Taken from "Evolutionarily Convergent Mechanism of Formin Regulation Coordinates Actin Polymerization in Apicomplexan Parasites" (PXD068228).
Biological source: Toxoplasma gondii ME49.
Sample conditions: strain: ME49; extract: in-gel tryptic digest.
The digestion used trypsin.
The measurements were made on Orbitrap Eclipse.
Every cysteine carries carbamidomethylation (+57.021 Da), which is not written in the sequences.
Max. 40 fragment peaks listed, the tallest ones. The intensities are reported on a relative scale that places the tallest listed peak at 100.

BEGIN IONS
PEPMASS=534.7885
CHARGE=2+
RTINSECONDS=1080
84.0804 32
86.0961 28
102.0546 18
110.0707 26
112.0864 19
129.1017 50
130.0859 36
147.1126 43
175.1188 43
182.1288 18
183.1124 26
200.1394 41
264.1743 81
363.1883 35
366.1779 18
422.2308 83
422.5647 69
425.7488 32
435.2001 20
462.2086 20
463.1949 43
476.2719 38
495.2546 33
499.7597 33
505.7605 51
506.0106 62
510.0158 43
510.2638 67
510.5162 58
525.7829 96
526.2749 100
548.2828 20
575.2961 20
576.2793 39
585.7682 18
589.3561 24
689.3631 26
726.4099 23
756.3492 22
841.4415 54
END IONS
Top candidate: QVDHILSEK (almost certain)
Theoretical neutral mass: 1067.5611 Da; Intensity explained: 50%; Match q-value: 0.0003; Protein's organism: Toxoplasma gondii; Residues the ladder does not order: Q1-V2, S7-E8
Peak assignments:
526.2749: precursor-NH3++
525.7829: precursor-H2O++
841.4415: y7
129.1017: y1-H2O
463.1949: b4-NH3
147.1126: y1
200.1394: a2
576.2793: b5-NH3
476.2719: y4
130.0859: y1-NH3
363.1883: y3
84.0804: K-NH3 immonium
86.0961: L/I immonium
110.0707: H immonium
689.3631: b6-NH3
589.3561: y5
726.4099: y6
462.2086: b4-H2O
575.2961: b5-H2O
366.1779: int(DHI)
102.0546: E immonium